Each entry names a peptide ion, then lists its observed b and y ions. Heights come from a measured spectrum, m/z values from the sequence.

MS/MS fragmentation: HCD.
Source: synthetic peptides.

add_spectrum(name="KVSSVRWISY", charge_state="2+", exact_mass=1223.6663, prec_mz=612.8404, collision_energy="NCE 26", mass_to_charge=[182.081, 228.171, 269.113, 315.203, 422.245, 478.787, 501.303, 522.303, 657.404, 724.378, 823.446, 843.484, 910.478, 956.568, 997.510, 1043.600, 1096.579], intensity=[500, 1200, 1200, 200, 200, 2500, 100, 2200, 200, 600, 400, 300, 900, 1200, 10000, 300, 4199], assignment=["y1", "b2", "y2", "b3", "b7^2", "b8^2", "b5", "b9^2", "b6", "y5", "y6", "b7", "y7", "b8", "y8", "b9", "y9"])

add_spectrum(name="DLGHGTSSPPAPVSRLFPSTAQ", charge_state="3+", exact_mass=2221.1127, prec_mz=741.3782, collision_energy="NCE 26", mass_to_charge=[147.076, 218.114, 286.140, 319.161, 378.170, 406.193, 423.199, 426.696, 475.222, 480.220, 503.246, 510.741, 559.267, 581.268, 601.830, 608.801, 650.314, 668.300, 730.368, 734.401, 755.332, 786.910, 860.444, 908.971, 952.487, 1003.010, 1006.532, 1020.474, 1038.529, 1105.600, 1202.653, 1273.690], intensity=[4500, 1801, 200, 400, 100, 200, 600, 1200, 700, 300, 5000, 400, 400, 400, 800, 100, 700, 300, 700, 1000, 1700, 1801, 10000, 400, 700, 1300, 400, 1801, 2900, 100, 1000, 100], assignment=["y1", "y2", "b3", "y3", "b8^2", "y4", "b4", "b9^2", "b10^2", "b5", "y5", "b11^2", "b12^2", "b6", "y11^2", "b13^2", "y6", "b7", "b15^2", "y14^2", "b8", "b16^2", "b17^2", "b18^2", "b19^2", "b20^2", "y9", "b11", "b21^2", "y10", "y11", "y12"])

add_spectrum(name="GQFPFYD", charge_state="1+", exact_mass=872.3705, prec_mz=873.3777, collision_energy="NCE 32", mass_to_charge=[186.087, 297.108, 333.156, 430.208, 444.177, 541.229, 688.298, 740.340], intensity=[6099, 4199, 2100, 800, 1100, 10000, 3101, 600], assignment=["b2", "y2", "b3", "b4", "y3", "y4", "y5", "b6"])

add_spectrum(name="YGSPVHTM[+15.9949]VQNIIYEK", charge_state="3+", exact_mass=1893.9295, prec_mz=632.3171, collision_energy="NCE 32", mass_to_charge=[147.113, 221.092, 276.155, 308.124, 439.219, 552.303, 665.387, 696.353, 779.430, 794.414, 837.930, 866.440, 907.488, 988.456, 1006.557, 1153.592, 1254.640], intensity=[6089, 10000, 4783, 2610, 10000, 6523, 1087, 7393, 4783, 8262, 4783, 8911, 3696, 870, 1305, 870, 2610], assignment=["y1", "b2", "y2", "b3", "y3", "y4", "y5", "y11^2", "y6", "y13^2", "y14^2", "y15^2", "y7", "b9", "y8", "y9", "y10"])

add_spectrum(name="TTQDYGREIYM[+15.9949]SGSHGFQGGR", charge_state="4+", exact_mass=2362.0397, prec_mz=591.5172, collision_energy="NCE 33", mass_to_charge=[203.103, 232.140, 289.162, 379.688, 417.220, 423.204, 433.856, 446.188, 451.715, 476.212, 495.231, 564.289, 568.749, 585.606, 621.310, 639.960, 650.280, 678.302, 720.989, 754.671, 758.369, 759.830, 803.346, 845.401, 877.905, 902.423, 951.417, 959.437, 989.455, 1016.950], intensity=[3401, 300, 1500, 5200, 1899, 900, 200, 300, 800, 300, 2800, 3401, 1801, 2800, 10000, 4900, 1600, 6699, 7402, 1700, 2700, 300, 400, 1801, 300, 1200, 200, 600, 2000, 400], assignment=["b2", "y2", "y3", "y7^2", "y4", "y8^2", "y12^3", "b4", "y9^2", "b8^2", "y10^2", "y5", "y11^2", "y16^3", "y6", "y17^3", "y12^2", "y18^3", "y19^3", "y20^3", "y7", "b13^2", "b14^2", "y8", "y16^2", "y9", "b8", "y17^2", "y10", "y18^2"])

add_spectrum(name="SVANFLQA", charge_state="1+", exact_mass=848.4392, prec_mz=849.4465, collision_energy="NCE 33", mass_to_charge=[187.108, 218.114, 258.145, 331.198, 372.188, 519.256, 632.340], intensity=[5000, 3601, 2200, 1400, 4800, 10000, 1200], assignment=["b2", "y2", "b3", "y3", "b4", "b5", "b6"])

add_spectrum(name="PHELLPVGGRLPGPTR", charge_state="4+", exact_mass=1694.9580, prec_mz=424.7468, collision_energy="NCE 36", mass_to_charge=[175.119, 235.119, 264.150, 364.162, 369.552, 373.219, 427.254, 430.241, 455.764, 477.246, 505.299, 527.294, 553.825, 590.330, 640.378], intensity=[1600, 6499, 300, 3701, 300, 200, 300, 500, 10000, 3501, 6299, 3301, 4900, 2200, 1000], assignment=["y1", "b2", "y5^2", "b3", "y11^3", "y3", "y8^2", "y4", "y9^2", "b4", "y10^2", "y5", "y11^2", "b5", "y6"])

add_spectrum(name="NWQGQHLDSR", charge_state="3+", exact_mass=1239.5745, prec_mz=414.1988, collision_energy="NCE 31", mass_to_charge=[175.119, 262.151, 301.130, 314.164, 377.178, 406.704, 470.733, 490.262, 563.773, 627.321, 755.379, 812.401, 940.460], intensity=[500, 10000, 500, 2200, 2700, 1801, 600, 2900, 200, 2200, 400, 1300, 400], assignment=["y1", "y2", "b2", "y5^2", "y3", "y7^2", "y8^2", "y4", "y9^2", "y5", "y6", "y7", "y8"])